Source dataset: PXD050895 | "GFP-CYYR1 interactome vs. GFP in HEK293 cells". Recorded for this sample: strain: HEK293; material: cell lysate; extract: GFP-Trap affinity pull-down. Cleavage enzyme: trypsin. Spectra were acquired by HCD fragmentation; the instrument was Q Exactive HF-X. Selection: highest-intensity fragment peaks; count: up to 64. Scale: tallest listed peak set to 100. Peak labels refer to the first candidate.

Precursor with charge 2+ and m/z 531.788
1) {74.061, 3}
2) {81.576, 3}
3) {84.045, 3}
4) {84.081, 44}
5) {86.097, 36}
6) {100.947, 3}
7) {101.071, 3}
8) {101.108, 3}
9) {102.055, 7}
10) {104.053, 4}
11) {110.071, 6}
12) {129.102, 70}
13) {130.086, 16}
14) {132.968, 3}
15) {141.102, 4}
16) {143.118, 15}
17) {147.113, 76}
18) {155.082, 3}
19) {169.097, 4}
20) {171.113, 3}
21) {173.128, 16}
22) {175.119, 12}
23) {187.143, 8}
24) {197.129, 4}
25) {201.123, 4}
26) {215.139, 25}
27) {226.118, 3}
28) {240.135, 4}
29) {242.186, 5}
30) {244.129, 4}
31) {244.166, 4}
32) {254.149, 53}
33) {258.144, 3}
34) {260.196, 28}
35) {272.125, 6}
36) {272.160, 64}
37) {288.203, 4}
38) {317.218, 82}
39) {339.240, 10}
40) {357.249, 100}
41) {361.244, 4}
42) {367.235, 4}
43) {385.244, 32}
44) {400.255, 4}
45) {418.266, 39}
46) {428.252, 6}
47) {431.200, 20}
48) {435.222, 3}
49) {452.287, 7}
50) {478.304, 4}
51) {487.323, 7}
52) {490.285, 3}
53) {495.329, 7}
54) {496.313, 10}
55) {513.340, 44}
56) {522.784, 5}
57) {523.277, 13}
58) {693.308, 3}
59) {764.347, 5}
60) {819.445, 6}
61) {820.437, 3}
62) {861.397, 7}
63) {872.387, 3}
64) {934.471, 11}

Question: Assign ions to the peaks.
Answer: 147.113 is y1+ +K, 260.196 is y2+ +L, 361.244 is y3+ +T, 490.285 is y4+ +E, 819.445 is y7+ +TEV, 934.471 is y8+ +D, 244.129 is b2+ +KD, 129.102 is y1-H2O+, 130.086 is y1-NH3+, 242.186 is y2-H2O+, 226.118 is b2-H2O+, 101.108 is a1+, 522.784 is parent-H2O++, 523.277 is parent-NH3++, 74.061 is imm. T, 84.045 is imm. E-H2O, 84.081 is imm. K-NH3, 86.097 is imm. L/I, 102.055 is imm. E

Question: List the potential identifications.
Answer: KDTEVETLK
Confidence: 99%
Lower-ranked matches: none

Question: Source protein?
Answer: Protein zwilch homolog (ZWILCH, Q9H900), residues 318 to 326.